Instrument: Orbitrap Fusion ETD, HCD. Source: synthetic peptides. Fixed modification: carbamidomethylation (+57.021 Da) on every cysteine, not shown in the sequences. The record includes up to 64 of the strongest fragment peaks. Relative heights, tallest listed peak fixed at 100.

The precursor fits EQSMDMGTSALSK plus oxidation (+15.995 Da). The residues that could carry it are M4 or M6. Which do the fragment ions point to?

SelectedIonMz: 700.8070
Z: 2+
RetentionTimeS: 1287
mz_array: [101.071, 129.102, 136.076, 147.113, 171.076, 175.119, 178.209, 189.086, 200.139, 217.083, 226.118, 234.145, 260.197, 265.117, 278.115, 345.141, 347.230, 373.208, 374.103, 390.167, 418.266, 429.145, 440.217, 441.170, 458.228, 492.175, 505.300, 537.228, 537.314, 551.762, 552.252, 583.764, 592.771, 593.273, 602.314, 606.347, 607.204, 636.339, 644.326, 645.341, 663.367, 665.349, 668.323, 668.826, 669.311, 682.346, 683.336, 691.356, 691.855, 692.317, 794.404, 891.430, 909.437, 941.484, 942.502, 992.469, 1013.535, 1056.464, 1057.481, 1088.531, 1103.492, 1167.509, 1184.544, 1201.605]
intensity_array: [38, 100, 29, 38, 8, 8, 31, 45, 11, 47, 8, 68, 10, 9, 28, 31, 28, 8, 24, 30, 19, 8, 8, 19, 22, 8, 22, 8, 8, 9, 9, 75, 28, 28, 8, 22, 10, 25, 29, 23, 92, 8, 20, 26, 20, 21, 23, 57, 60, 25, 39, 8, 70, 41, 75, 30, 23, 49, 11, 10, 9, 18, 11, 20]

ion(s): b5+ at 607.204, y8+ at 794.404 and y9+ at 909.437 | fits: M4 | does not fit: M6. The site is M4: EQSM[+15.9949]DMGTSALSK.

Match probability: 90%
Other candidates: ESQM[+15.9949]DMGTSALSK [5%]
Fragment assignments under the best match: 147.113 = y1+; 234.145 = y2+; 347.230 = y3+; 418.266 = y4+; 505.300 = y5+; 606.347 = y6+; 663.367 = y7+; 794.404 = y8+; 909.437 = y9+; 1056.464 = y10+; 345.141 = b3+; 492.175 = b4+; 607.204 = b5+; 129.102 = y1-H2O+; 891.430 = y9-H2O+; 992.469 = y10-CH4SO+; 373.208 = int TSAL; 101.071 = imm Q; 1057.481 = y10+ isotope